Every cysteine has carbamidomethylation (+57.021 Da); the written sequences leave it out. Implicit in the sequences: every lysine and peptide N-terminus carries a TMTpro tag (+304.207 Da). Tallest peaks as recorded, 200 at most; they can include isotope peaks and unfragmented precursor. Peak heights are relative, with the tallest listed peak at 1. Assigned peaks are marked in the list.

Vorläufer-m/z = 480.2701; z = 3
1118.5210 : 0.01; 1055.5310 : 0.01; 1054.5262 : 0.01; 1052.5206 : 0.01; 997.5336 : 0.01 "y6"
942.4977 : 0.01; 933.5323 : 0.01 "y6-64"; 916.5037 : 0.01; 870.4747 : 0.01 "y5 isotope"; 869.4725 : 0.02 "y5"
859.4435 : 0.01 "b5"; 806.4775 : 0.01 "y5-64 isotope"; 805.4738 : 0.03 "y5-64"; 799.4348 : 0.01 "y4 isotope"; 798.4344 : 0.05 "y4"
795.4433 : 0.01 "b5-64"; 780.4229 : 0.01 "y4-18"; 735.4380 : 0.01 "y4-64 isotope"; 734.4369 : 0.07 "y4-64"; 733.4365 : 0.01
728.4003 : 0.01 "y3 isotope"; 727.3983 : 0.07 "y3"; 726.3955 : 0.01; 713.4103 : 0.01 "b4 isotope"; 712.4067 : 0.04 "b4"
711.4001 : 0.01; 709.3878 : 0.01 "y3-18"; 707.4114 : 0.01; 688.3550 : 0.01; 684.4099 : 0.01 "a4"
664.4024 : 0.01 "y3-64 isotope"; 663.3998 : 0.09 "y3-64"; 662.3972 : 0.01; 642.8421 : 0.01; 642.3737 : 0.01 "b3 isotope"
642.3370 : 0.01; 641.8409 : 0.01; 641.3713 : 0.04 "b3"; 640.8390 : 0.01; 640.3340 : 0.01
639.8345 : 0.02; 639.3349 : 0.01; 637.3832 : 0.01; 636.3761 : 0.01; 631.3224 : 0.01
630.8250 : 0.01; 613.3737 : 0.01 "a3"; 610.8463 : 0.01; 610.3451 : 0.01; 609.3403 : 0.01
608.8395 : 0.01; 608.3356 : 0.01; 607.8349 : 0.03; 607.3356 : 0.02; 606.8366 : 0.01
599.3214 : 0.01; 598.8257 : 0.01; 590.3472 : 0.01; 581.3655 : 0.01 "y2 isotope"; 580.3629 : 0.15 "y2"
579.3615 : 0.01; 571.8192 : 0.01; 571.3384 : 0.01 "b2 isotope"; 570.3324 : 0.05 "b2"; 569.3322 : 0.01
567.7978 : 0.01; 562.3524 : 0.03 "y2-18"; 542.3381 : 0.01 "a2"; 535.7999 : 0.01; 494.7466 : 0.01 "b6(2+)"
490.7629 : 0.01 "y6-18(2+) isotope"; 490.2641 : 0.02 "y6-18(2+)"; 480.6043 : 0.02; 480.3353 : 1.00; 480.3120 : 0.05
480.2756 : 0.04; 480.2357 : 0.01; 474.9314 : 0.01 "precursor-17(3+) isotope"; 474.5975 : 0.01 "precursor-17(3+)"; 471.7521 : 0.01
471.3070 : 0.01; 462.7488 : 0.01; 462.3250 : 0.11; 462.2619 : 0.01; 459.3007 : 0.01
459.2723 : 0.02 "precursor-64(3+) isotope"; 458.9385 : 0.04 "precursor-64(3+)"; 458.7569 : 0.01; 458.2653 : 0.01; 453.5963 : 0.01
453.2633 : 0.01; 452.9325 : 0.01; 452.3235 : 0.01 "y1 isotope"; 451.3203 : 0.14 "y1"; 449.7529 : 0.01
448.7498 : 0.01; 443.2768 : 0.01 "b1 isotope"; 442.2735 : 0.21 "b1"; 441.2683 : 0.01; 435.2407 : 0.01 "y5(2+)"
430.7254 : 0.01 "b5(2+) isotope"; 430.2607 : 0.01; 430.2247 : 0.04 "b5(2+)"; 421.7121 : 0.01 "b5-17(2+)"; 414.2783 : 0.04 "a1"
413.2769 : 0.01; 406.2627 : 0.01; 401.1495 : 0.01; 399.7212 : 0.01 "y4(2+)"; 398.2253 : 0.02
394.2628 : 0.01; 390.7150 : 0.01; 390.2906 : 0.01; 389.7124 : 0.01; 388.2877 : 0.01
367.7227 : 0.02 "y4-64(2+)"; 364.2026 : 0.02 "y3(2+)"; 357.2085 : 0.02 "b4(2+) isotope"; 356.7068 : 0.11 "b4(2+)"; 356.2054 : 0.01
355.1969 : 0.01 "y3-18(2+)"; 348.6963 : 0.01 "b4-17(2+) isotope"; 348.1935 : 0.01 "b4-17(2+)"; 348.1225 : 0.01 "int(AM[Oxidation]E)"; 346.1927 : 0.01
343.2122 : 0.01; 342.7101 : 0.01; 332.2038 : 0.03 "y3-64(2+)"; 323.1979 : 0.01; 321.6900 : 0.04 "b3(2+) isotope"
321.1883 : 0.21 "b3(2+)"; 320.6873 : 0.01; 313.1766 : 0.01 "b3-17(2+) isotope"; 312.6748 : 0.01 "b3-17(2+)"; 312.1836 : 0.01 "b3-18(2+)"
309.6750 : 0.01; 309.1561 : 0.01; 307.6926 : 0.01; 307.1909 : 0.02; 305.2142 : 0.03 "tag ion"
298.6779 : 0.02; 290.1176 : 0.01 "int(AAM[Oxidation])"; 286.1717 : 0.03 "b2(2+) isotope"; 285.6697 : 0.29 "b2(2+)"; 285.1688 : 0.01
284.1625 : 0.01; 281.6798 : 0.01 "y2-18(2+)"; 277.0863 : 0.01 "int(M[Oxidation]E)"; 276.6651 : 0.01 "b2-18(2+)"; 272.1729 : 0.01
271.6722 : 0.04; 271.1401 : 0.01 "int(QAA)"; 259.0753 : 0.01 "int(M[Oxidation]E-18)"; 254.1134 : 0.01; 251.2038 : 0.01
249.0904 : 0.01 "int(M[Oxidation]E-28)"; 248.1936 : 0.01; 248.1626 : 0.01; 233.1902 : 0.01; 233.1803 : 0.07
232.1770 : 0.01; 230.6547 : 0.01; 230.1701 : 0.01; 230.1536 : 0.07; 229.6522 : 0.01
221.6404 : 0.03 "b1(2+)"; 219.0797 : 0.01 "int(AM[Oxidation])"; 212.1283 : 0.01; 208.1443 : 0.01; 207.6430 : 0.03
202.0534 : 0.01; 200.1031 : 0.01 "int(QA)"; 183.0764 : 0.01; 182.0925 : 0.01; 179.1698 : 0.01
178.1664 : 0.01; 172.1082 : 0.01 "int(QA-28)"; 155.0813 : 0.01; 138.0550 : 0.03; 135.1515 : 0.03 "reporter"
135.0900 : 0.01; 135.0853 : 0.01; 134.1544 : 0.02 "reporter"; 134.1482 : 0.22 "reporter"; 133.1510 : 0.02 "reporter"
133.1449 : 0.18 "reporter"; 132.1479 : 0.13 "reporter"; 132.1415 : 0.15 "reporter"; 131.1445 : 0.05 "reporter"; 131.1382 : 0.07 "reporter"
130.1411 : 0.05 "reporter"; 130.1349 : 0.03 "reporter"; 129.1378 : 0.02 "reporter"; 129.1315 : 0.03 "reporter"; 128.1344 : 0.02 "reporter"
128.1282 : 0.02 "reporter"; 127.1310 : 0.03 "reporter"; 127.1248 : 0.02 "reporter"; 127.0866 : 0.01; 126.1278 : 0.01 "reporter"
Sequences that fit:
- HQAAM[Oxidation]EK (high, 99%)
Mods: oxidation on M5
Cleavages seen: 6 of 6
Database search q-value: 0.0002
Source protein: Serine/threonine-protein kinase TAO1 (Taok1, Q5F2E8)
Position in protein: 518-524
Protein's organism: Mus musculus
Measured neutral mass: 1437.788 Da

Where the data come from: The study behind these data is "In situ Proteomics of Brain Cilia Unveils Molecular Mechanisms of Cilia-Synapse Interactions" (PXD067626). Sample source (organism): Mus musculus. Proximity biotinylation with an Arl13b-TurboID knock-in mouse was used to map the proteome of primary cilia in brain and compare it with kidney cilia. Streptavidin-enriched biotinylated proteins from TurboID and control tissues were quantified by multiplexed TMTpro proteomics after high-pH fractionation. Experimental condition: extract: streptavidin-enriched biotinylated proteins; fraction: fraction 5. Digested with trypsin. How were the ions fragmented? By HCD.